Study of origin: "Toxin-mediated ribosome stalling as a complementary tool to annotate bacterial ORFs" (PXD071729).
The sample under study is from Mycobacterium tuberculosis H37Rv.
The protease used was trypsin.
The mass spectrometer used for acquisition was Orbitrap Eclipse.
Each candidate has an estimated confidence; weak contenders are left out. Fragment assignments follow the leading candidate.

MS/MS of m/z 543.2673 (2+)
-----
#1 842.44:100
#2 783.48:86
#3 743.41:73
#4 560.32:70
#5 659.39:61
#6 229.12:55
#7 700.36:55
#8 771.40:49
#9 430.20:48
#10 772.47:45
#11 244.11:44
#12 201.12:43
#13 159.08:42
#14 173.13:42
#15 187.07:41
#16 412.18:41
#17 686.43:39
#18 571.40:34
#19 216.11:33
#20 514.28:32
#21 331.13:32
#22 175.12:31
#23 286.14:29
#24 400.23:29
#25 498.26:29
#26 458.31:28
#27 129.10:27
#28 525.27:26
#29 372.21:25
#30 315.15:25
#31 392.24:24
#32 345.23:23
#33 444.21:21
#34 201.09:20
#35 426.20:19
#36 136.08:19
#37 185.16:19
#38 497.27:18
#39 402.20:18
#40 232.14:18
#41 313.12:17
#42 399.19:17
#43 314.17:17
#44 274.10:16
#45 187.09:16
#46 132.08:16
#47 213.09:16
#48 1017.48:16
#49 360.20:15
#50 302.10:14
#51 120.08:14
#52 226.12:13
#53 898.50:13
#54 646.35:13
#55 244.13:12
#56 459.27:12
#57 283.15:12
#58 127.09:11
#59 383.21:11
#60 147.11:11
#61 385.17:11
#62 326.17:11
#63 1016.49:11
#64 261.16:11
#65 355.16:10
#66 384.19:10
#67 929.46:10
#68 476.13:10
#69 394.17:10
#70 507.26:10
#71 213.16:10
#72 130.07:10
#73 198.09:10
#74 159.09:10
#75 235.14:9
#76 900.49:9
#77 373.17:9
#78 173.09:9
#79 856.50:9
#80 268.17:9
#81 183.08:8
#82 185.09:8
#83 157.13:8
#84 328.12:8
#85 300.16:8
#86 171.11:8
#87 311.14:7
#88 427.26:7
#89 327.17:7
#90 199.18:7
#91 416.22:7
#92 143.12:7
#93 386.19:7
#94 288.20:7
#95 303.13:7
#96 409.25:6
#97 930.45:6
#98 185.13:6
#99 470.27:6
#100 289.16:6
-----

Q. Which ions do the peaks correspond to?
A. 842.44 y7 | 700.36 y5 | 771.40 y6 | 244.11 b2 | 216.11 a2 | 514.28 y4 | 175.12 y1 | 400.23 y3 | 315.15 b3 | 383.21 y3-NH3 | 159.09 W immonium | 386.19 b4

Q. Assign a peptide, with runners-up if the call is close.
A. {"GWAAWNPQR": "very high"}
Apparently also in the isolation window: DADPDLIIGR/2 at m/z 542.79, with 187.07 b2 | 232.14 y2 | 302.10 b3 | 345.23 y3 | 458.31 y4 | 571.40 y5 | 686.43 y6 | 783.48 y7 | 898.50 y8